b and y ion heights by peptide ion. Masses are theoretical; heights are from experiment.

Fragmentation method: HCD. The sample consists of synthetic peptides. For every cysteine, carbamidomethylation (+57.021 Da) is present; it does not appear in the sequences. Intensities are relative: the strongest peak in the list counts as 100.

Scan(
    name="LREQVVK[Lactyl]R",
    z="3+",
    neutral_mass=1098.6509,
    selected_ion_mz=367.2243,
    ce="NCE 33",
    mz_array=np.array([175.12, 188.12, 200.12, 237.66, 264.15, 270.19, 375.24, 399.24, 474.30, 493.79, 527.29, 573.37, 626.36, 701.43, 725.43, 830.47]),
    intensity_array=np.array([42, 1, 1, 4, 3, 14, 88, 21, 100, 9, 63, 15, 12, 1, 1, 1]),
    assignment=["y1", "y2^2", "b3^2", "y3^2", "b4^2", "b2", "y2", "b3", "y3", "y7^2", "b4", "y4", "b5", "y5", "b6", "y6"]
)

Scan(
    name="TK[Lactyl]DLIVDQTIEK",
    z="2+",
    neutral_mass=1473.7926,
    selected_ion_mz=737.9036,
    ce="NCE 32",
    mz_array=np.array([147.11, 276.16, 302.17, 367.19, 389.24, 417.20, 429.23, 490.29, 530.28, 600.33, 618.35, 733.37, 742.43, 832.44, 857.46, 945.53, 1058.61, 1086.57, 1173.64]),
    intensity_array=np.array([100, 45, 84, 4, 17, 99, 17, 55, 43, 7, 29, 86, 9, 79, 3, 51, 32, 1, 77]),
    assignment=["y1", "y2", "b2", "y6^2", "y3", "b3", "b7^2", "y4", "b4", "b10^2", "y5", "y6", "b6", "y7", "b7", "y8", "y9", "b9", "y10"]
)

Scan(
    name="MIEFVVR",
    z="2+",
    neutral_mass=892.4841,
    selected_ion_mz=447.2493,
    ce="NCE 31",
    mz_array=np.array([175.12, 245.13, 274.19, 373.26, 374.17, 381.73, 520.32, 521.24, 649.37, 762.45]),
    intensity_array=np.array([34, 12, 4, 7, 1, 2, 26, 1, 100, 22]),
    assignment=["y1", "b2", "y2", "y3", "b3", "y6^2", "y4", "b4", "y5", "y6"]
)

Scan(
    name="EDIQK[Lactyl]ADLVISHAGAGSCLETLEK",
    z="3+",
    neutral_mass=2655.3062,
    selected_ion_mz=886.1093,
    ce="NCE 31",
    mz_array=np.array([147.11, 245.08, 276.16, 358.16, 389.24, 446.73, 486.22, 490.29, 493.25, 582.78, 619.33, 686.83, 711.37, 732.41, 746.89, 757.37, 775.40, 872.40, 882.94, 892.96, 986.00, 1036.50, 1084.02, 1107.54, 1164.56, 1191.09, 1372.65]),
    intensity_array=np.array([22, 100, 33, 32, 22, 1, 47, 19, 3, 18, 6, 7, 5, 10, 3, 10, 3, 3, 2, 3, 11, 12, 6, 6, 3, 5, 6]),
    assignment=["y1", "b2", "y2", "b3", "y3", "y7^2", "b4", "y4", "b8^2", "y11^2", "y5", "y13^2", "b12^2", "y6", "b13^2", "b6", "b14^2", "b7", "b17^2", "y17^2", "y19^2", "y9", "b20^2", "y10", "y11", "b22^2", "y13"]
)

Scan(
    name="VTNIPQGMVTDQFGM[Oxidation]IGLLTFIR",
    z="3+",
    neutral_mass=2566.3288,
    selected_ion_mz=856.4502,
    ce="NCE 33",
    mz_array=np.array([175.12, 201.12, 288.20, 315.17, 428.25, 435.27, 536.32, 649.40, 653.36, 710.38, 762.49, 814.43, 819.51, 841.42, 932.59, 940.49, 1022.02, 1041.54, 1070.55, 1079.63, 1136.65, 1156.57, 1283.72, 1411.78, 1526.80, 1627.85, 1726.92, 1914.98]),
    intensity_array=np.array([18, 10, 7, 51, 22, 14, 29, 26, 3, 2, 16, 1, 100, 8, 34, 7, 2, 2, 5, 6, 22, 2, 10, 4, 3, 4, 2, 1]),
    assignment=["y1", "b2", "y2", "b3", "b4", "y3", "y4", "y5", "b6", "b7", "y6", "y14^2", "y7", "b8", "y8", "b9", "y18^2", "b10", "y19^2", "y9", "y10", "b11", "y11", "y12", "y13", "y14", "y15", "y17"]
)

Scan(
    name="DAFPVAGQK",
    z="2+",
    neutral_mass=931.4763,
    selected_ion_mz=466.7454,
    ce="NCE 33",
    mz_array=np.array([147.11, 187.07, 275.17, 300.18, 332.19, 334.14, 373.71, 403.23, 409.23, 502.30, 599.35, 601.30, 746.42]),
    intensity_array=np.array([9, 23, 3, 33, 16, 2, 4, 38, 1, 19, 100, 1, 11]),
    assignment=["y1", "b2", "y2", "y6^2", "y3", "b3", "y7^2", "y4", "y8^2", "y5", "y6", "b6", "y7"]
)

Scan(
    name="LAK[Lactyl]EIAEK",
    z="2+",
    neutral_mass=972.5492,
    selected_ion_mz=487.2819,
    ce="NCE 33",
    mz_array=np.array([147.11, 185.13, 276.16, 347.19, 385.24, 395.22, 430.74, 460.28, 514.29, 589.32, 789.44, 860.47]),
    intensity_array=np.array([36, 29, 15, 49, 20, 12, 11, 35, 21, 50, 84, 100]),
    assignment=["y1", "b2", "y2", "y3", "b3", "y6^2", "y7^2", "y4", "b4", "y5", "y6", "y7"]
)

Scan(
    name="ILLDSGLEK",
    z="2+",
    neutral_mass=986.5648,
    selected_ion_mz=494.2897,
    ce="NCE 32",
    mz_array=np.array([147.11, 227.18, 276.16, 340.26, 381.21, 389.24, 437.75, 446.26, 455.29, 533.29, 599.34, 648.32, 761.40, 841.47, 874.49]),
    intensity_array=np.array([27, 66, 11, 1, 4, 2, 1, 9, 1, 36, 2, 32, 100, 1, 30]),
    assignment=["y1", "b2", "y2", "b3", "y7^2", "y3", "y8^2", "y4", "b4", "y5", "b6", "y6", "y7", "b8", "y8"]
)

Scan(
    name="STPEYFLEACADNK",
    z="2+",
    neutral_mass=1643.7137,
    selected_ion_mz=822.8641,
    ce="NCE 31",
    mz_array=np.array([147.11, 189.09, 261.16, 286.14, 376.18, 415.18, 447.22, 578.25, 607.25, 678.29, 680.30, 725.31, 728.82, 807.33, 838.40, 920.41, 1067.48, 1198.51, 1230.55, 1359.59, 1456.64, 1498.62]),
    intensity_array=np.array([43, 37, 63, 12, 15, 17, 25, 5, 55, 98, 6, 3, 46, 89, 1, 100, 98, 1, 71, 32, 29, 2]),
    assignment=["y1", "b2", "y2", "b3", "y3", "b4", "y4", "b5", "y5", "y6", "y11^2", "b6", "y12^2", "y7", "b7", "y8", "y9", "b10", "y10", "y11", "y12", "b13"]
)

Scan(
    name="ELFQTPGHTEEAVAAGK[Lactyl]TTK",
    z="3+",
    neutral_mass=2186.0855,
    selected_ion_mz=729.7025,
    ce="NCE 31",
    mz_array=np.array([147.11, 243.13, 248.16, 349.21, 374.71, 390.20, 424.25, 518.26, 570.77, 606.35, 635.29, 677.38, 707.86, 736.37, 748.42, 773.38, 784.90, 791.38, 835.42, 847.49, 899.45, 910.44, 918.53, 972.99, 1047.57, 1140.53, 1176.61, 1269.57, 1277.66, 1340.61, 1414.72, 1568.79]),
    intensity_array=np.array([30, 88, 15, 28, 6, 8, 9, 9, 2, 55, 3, 79, 12, 14, 100, 8, 87, 1, 50, 28, 3, 12, 7, 23, 8, 5, 8, 1, 33, 13, 4, 2]),
    assignment=["y1", "b2", "y2", "y3", "y7^2", "b3", "y8^2", "b4", "b10^2", "y5", "b11^2", "y6", "y13^2", "y14^2", "y7", "b7", "y15^2", "b15^2", "y16^2", "y8", "y17^2", "b8", "y9", "y18^2", "y10", "b10", "y11", "b11", "y12", "b12", "y13", "y15"]
)

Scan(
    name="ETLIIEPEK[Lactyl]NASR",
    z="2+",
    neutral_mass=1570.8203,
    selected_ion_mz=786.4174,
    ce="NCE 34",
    mz_array=np.array([175.12, 231.10, 333.19, 344.18, 437.22, 447.23, 457.27, 570.35, 647.35, 873.44, 1002.49, 1115.57, 1228.65, 1341.74]),
    intensity_array=np.array([21, 12, 3, 31, 10, 5, 16, 2, 10, 100, 63, 74, 20, 2]),
    assignment=["y1", "b2", "y3", "b3", "y7^2", "y4", "b4", "b5", "y5", "y7", "y8", "y9", "y10", "y11"]
)

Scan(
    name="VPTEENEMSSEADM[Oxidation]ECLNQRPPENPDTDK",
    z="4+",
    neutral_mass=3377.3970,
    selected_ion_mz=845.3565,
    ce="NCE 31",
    mz_array=np.array([147.11, 197.13, 262.14, 288.14, 298.18, 363.19, 390.19, 427.22, 458.21, 506.73, 556.26, 575.27, 584.78, 648.81, 670.30, 689.31, 692.30, 705.83, 762.38, 799.35, 842.39, 906.91, 915.41, 930.39, 1012.46, 1017.42, 1061.43, 1104.45, 1168.56, 1233.49, 1419.56, 1523.74]),
    intensity_array=np.array([14, 11, 25, 19, 1, 27, 9, 2, 7, 11, 26, 21, 35, 19, 9, 12, 7, 32, 21, 100, 6, 1, 2, 22, 25, 20, 20, 16, 1, 6, 9, 2]),
    assignment=["y1", "b2", "y2", "y5^2", "b3", "y3", "y10^3", "b4", "y8^2", "y9^2", "b5", "y5", "y10^2", "y11^2", "b6", "y6", "y17^3", "y12^2", "y13^2", "b7", "y14^2", "y15^2", "y8", "b8", "y9", "b9", "y27^3", "b10", "y10", "b11", "b13", "y13"]
)

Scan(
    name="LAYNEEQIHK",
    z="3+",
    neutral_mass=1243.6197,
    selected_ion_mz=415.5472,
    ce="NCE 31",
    mz_array=np.array([147.11, 185.13, 284.17, 327.68, 348.19, 392.20, 397.26, 449.22, 462.23, 525.31, 530.76, 549.76, 566.28, 591.28, 654.36, 783.40, 848.38, 897.44, 1060.51]),
    intensity_array=np.array([53, 82, 100, 3, 4, 6, 48, 60, 8, 24, 76, 1, 50, 2, 33, 65, 2, 100, 4]),
    assignment=["y1", "b2", "y2", "y5^2", "b3", "y6^2", "y3", "y7^2", "b4", "y4", "y8^2", "b9^2", "y9^2", "b5", "y5", "y6", "b7", "y7", "y8"]
)

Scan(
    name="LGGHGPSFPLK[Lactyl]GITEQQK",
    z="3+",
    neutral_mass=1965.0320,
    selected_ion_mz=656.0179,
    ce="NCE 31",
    mz_array=np.array([138.09, 147.11, 171.11, 228.13, 260.14, 275.17, 377.19, 403.23, 422.21, 425.71, 502.27, 532.27, 606.30, 607.34, 633.32, 667.37, 753.37, 782.41, 803.43, 850.42, 963.50, 1003.54, 1116.63, 1163.62, 1213.68, 1220.64]),
    intensity_array=np.array([2, 43, 6, 5, 2, 13, 7, 8, 6, 21, 37, 13, 8, 5, 34, 4, 64, 1, 100, 1, 24, 27, 12, 7, 1, 9]),
    assignment=["y2^2", "y1", "b2", "b3", "b6^2", "y2", "b8^2", "y3", "b5", "b9^2", "y8^2", "y4", "b7", "y10^2", "y5", "b13^2", "b8", "b15^2", "y7", "b9", "b10", "y8", "y9", "b11", "y10", "b12"]
)